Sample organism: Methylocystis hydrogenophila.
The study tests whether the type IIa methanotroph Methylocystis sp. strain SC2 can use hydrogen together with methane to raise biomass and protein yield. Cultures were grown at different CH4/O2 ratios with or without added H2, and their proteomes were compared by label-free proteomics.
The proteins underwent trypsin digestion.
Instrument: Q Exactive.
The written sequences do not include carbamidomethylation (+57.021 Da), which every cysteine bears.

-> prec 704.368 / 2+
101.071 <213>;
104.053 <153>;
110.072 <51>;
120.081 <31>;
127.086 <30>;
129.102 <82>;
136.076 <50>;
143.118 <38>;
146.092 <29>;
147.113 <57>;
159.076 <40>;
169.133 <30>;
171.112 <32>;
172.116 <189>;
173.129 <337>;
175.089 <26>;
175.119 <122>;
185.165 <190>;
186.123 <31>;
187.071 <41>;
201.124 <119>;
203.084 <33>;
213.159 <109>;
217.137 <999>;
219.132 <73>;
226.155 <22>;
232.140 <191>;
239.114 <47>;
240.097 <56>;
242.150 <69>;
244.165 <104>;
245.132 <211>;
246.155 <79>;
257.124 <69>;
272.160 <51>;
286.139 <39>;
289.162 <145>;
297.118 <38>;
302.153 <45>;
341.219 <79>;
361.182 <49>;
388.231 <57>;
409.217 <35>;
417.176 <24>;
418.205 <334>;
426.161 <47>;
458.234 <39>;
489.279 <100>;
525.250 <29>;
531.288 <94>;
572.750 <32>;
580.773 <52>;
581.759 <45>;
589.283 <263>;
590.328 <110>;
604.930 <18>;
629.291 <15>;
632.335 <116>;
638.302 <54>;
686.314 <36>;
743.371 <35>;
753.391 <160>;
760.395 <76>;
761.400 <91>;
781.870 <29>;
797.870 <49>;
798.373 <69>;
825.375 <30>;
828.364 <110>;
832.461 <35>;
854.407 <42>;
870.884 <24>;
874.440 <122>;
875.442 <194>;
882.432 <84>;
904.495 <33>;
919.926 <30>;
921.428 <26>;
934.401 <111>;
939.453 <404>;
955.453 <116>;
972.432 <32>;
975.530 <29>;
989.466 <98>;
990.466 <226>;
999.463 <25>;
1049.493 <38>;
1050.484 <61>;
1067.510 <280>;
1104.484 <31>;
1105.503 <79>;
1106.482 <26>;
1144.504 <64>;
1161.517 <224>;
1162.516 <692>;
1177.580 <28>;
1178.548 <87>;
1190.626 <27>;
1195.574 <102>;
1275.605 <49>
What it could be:
1) VLQQGEYTTVGGR (high, 90%)
Chemical formula: C60H98N18O21
Monoisotopic mass: 1406.7154 Da
Bond coverage: 11 of 12
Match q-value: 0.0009
Order not shown by the fragments: V1-L2
Identified fragments:
y_9+	939.453
y_10+	1067.510
y_11-H2O++	589.283
imm Q	101.071
y_2+	232.140
a_2+	185.165
y_7+	753.391
y_3+	289.162
y_1+	175.119
y_6+	590.328
b_2+	213.159
y_11+	1195.574
y_5+	489.279
y_11-NH3+	1178.548
y_8+	882.432
b_3+	341.219
y_10-NH3+	1050.484
y_4+	388.231
imm Y	136.076
y_10-H2O+	1049.493
y_10-H2O++	525.250